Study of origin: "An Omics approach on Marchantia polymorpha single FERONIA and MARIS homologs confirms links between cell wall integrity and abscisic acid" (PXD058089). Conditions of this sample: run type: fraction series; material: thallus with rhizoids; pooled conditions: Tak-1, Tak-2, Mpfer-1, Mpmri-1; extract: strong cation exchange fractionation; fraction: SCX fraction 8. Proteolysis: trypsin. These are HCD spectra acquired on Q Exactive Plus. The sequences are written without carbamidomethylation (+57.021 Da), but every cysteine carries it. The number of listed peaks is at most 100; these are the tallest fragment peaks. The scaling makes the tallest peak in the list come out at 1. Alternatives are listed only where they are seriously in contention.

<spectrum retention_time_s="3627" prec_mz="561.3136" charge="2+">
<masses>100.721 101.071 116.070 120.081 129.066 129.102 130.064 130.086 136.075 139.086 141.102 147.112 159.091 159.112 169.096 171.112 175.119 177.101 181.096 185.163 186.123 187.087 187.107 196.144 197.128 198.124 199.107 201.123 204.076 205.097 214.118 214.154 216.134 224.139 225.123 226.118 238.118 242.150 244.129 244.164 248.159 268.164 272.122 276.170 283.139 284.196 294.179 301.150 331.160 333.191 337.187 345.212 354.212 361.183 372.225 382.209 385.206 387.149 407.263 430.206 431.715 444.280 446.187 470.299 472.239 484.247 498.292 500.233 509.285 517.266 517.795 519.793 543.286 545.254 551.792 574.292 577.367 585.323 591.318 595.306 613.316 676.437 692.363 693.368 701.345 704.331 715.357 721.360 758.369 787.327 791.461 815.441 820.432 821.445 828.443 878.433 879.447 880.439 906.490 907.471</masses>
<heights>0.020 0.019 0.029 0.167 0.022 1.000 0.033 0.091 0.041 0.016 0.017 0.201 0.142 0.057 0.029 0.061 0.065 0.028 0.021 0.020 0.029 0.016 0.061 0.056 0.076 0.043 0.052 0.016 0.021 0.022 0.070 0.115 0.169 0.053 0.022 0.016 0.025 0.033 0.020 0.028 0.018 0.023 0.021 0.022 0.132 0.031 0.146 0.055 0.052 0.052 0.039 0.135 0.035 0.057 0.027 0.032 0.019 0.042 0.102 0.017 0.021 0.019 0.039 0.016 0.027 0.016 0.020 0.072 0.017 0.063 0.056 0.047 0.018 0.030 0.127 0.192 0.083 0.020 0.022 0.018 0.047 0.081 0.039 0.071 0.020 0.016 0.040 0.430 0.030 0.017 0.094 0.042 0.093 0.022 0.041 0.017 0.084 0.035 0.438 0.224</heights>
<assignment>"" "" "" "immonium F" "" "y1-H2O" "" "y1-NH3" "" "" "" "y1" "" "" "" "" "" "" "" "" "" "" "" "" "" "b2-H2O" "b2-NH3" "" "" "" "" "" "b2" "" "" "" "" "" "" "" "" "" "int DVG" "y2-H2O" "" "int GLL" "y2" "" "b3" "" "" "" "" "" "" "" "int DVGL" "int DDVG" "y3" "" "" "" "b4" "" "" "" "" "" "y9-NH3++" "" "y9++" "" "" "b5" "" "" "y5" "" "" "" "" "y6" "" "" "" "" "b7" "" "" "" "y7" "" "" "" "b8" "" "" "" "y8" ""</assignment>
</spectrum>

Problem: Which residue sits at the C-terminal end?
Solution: Lysine, written K.

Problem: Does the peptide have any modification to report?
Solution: No reportable modification.

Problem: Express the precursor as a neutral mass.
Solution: Applying (m/z − 1.00728) × 2 yields 1120.613 Da.

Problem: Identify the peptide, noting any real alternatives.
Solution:
1) SKDDVGLLFK (firm, 99%)

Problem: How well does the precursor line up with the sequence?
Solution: Calculated m/z 561.3137 implies an error of -0.2 ppm.

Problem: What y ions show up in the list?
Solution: y1, y2, y3, y5, y6, y7, y8 and y9.